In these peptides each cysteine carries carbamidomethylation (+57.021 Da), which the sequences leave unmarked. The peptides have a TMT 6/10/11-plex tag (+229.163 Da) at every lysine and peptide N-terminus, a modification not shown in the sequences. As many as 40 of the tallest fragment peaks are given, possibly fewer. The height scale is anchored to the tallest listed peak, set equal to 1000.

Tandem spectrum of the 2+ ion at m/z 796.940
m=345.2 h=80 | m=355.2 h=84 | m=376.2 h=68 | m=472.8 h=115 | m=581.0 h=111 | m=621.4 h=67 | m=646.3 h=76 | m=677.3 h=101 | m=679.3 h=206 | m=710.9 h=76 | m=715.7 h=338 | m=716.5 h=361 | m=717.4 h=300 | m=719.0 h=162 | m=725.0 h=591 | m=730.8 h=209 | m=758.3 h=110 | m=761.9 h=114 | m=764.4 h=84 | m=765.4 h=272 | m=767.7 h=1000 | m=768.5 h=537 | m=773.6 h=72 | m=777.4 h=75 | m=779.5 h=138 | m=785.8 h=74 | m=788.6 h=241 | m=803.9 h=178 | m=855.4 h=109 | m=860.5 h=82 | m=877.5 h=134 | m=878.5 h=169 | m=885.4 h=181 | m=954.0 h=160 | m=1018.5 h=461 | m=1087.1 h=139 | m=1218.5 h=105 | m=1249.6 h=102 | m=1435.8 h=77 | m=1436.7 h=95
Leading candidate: DFGQSLPNEK
Reliability: 90%
Modified residues: only the fixed ones; Calculated mass: 1591.8612 Da; Intensity explained: 12%; Measured neutral mass: 1591.865 Da; Order not fixed by the main ion series: F2-Q4, P7-E9
Fragment ions:
- 376.2: y(1)
- 716.5: y(4)
- 345.2: b(1)
- 677.3: b(4)
- 764.4: b(5)
- 877.5: b(6)
- 860.5: b(6)-NH3

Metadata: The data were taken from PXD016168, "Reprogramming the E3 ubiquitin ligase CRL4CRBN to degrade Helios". The sample under study is from Homo sapiens. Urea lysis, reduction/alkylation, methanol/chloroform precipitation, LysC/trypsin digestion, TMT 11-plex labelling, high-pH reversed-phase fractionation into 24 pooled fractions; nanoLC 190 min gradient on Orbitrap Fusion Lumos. Sample details: run type: fraction series; strain: Jurkat; material: cells; health: T-cell acute lymphoblastic leukemia cell line; time: 4 hours; tmt channels: vehicle (DMSO) x3, ALV1 1 µM, ALV2 1 µM; fraction: 2. Protease: trypsin. The instrument was Orbitrap Fusion Lumos, and the fragmentation method was CID. Fragment masses are of low resolution, good to about 0.5 m/z.